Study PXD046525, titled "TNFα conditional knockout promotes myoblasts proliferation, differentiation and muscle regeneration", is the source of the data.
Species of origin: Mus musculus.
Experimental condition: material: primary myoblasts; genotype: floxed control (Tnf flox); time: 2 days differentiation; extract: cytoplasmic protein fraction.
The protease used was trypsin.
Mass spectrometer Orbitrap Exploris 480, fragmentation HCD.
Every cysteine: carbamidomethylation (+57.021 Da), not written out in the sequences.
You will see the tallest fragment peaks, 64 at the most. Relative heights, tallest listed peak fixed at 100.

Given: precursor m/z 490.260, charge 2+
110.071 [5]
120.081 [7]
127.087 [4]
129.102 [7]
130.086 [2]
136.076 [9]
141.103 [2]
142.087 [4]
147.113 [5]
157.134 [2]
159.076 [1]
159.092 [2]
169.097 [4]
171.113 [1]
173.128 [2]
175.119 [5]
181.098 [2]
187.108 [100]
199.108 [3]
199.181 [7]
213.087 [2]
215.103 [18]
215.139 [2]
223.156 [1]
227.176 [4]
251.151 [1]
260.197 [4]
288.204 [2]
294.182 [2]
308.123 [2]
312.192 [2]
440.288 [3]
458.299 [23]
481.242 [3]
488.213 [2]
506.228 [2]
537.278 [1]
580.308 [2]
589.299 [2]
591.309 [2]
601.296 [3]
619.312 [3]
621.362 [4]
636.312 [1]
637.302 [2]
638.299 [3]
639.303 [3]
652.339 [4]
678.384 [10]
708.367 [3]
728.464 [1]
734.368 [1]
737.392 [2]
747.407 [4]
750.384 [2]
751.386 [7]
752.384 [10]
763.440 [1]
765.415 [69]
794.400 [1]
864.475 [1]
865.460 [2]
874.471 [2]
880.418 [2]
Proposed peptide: DVSGYPTIK (prob. 0.50); alternatively DVSGYPTLK (prob. 0.50)
The sequence fits with Ile and with Leu.
Measured neutral mass: 978.505 Da
Assignments, taking the likeliest candidate:
y1 147.11
y2 260.20
y4 458.30
y5 621.36
y6 678.38
y7 765.42
b2 215.10
y1-H2O 129.10
y1-NH3 130.09
y4-H2O 440.29
y7-H2O 747.41
a2 187.11
internal PT-CO 171.11
internal PT-H2O 181.10
internal PT 199.11
internal TI 215.14
internal PTI-H2O 294.18
internal SGY 308.12
internal PTI 312.19
immonium Y 136.08